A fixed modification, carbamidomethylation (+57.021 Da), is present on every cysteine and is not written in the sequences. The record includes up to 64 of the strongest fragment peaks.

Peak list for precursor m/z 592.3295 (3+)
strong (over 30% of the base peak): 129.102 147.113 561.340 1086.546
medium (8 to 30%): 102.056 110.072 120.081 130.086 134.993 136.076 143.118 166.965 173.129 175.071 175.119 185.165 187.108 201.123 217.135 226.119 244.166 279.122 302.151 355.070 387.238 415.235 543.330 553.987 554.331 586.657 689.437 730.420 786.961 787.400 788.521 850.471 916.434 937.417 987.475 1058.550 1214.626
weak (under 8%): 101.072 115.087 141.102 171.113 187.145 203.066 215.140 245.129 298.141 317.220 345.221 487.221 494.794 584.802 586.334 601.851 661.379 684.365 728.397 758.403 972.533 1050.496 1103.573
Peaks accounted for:
- 102.056: imm(E)
- 120.081: imm(F)
- 129.102: y1-H2O+
- 130.086: y1-NH3+
- 143.118: int. AV-CO
- 147.113: y1+
- 171.113: int. AV
- 173.129: int. SI-CO
- 175.071: a2+
- 201.123: int. SI
- 203.066: b2+
- 217.135: int. PF-CO
- 245.129: int. PF
- 298.141: b3-H2O+
- 302.151: int. PFG
- 317.220: y3+
- 345.221: y6++
- 415.235: int. PFGL
- 494.794: y9++
- 553.987: y15+++
- 561.340: y5+
- 586.334: p-H2O+++
- 586.657: p-NH3+++
- 689.437: y6+
- 730.420: y13++
- 758.403: b14++
- 786.961: y14++
- 787.400: b7+
- 916.434: b8+
- 987.475: b9+
- 1058.550: a10+
- 1086.546: b10+
- 1214.626: b11+
Rank 1: DSILRSDEAVKPFGLK, 99%
Monoisotopic mass: 1773.9625 Da; Precursor mass error: +2.3 ppm; Cleavages seen: 11 of 15; From protein: Fatty acid synthase (FASN, P49327); Protein positions: 518-533; Species: Homo sapiens; Residues whose order the peaks leave open: L4-D7, P12-F13

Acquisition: The origin of the sample is Homo sapiens. Sample conditions: strain: HCC1937; material: cells; extract: HLA class I bound peptides (immunoprecipitation); method: Q Exactive. The fragmentation method was HCD.